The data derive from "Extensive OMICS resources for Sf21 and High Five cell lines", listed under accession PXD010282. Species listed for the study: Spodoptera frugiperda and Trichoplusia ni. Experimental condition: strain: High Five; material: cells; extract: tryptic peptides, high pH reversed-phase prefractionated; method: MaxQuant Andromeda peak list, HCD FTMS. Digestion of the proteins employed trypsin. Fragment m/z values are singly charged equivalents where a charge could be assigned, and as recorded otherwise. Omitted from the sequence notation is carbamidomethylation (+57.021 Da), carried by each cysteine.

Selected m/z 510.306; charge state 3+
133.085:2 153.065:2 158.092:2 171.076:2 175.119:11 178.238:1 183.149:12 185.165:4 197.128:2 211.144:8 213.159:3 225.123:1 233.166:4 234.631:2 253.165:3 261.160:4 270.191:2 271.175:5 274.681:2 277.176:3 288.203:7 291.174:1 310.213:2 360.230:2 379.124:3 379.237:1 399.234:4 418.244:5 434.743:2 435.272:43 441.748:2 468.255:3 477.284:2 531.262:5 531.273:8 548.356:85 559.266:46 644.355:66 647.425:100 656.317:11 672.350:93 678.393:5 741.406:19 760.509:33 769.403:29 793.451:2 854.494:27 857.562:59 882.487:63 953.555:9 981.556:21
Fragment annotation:
| m/z | ion |
|---|---|
| 175.119 | y1+ |
| 288.203 | y2+ |
| 435.272 | y3+ |
| 548.356 | y4+ |
| 274.681 | y4++ |
| 647.425 | y5+ |
| 760.509 | y6+ |
| 857.562 | y7+ |
| 270.191 | b2+ |
| 399.234 | b3+ |
| 559.266 | b4+ |
| 672.350 | b5+ |
| 769.403 | b6+ |
| 882.487 | b7+ |
| 441.748 | b7++ |
| 981.556 | b8+ |
| 158.092 | y1-NH3+ |
| 271.175 | y2-NH3+ |
| 418.244 | y3-NH3+ |
| 253.165 | b2-NH3+ |
| 531.273 | a4+ |
| 644.355 | a5+ |
| 741.406 | a6+ |
| 854.494 | a7+ |
| 953.555 | a8+ |
| 183.149 | internal LP-CO |
| 185.165 | internal LV-CO |
| 211.144 | internal LP |
| 213.159 | internal LV |
| 233.166 | internal IF-CO |
| 261.160 | internal IF |
| 310.213 | internal PLV |
| 360.230 | internal VIF |
Matches:
1. LRECLPLVIFLR, confident, 99%
Chemical formula: C71H121N19O16S | Cleavages seen: 10 of 11 | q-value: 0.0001